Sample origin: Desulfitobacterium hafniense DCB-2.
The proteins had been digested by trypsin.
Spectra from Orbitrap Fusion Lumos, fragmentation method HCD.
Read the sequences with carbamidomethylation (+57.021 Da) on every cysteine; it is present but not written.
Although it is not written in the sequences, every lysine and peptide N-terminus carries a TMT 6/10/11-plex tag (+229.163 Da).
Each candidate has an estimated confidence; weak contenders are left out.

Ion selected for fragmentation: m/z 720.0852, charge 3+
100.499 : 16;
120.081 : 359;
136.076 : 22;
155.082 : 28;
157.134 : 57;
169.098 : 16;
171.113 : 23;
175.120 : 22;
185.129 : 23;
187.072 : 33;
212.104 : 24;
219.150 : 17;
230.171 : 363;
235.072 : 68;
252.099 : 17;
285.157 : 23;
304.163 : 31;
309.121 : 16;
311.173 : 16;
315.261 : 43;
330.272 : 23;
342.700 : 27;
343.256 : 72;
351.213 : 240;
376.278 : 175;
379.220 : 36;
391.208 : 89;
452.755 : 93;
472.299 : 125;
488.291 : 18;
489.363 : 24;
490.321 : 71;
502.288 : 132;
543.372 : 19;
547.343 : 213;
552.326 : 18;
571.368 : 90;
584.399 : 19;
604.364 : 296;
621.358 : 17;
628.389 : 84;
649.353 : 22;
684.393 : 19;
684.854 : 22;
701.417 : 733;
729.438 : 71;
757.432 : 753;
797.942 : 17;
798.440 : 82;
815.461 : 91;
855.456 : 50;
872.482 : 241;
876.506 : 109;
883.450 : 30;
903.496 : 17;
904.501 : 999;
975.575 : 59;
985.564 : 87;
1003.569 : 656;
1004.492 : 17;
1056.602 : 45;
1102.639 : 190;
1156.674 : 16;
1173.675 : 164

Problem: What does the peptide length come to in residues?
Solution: Residue count: 17.

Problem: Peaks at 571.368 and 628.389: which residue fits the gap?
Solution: A difference of 57.021 is observed; it matches glycine (G), residue mass 57.021.

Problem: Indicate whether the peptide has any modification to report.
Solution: The answer is no.

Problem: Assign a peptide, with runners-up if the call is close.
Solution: IEVGEFVVAIGNPGGNK - very high, 99%

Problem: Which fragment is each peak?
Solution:
mz,ion
120.081,imm F
155.082,internal PG
157.134,internal AI-CO
171.113,internal VA
185.129,internal AI
187.072,internal GE
212.104,internal NP
230.171,whole tag
285.157,internal IGN
315.261,a1
342.700,y5-NH3 2+
343.256,b1
351.213,y5 2+
376.278,y1
472.299,b2
490.321,y2
543.372,a3
547.343,y3
571.368,b3
604.364,y4
628.389,b4
684.393,y5-NH3
701.417,y5
729.438,a5
757.432,b5
798.440,y6-NH3
815.461,y6
855.456,y7-NH3
872.482,y7
876.506,a6
904.501,b6
975.575,a7
985.564,y8
1003.569,b7
1056.602,y9
1102.639,b8
1173.675,b9

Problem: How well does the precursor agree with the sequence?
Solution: Since the calculated m/z is 720.0806, the error works out to +6.4 ppm.

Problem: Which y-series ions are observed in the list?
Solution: y1, y2, y3, y4, y5, y6, y7, y8 and y9.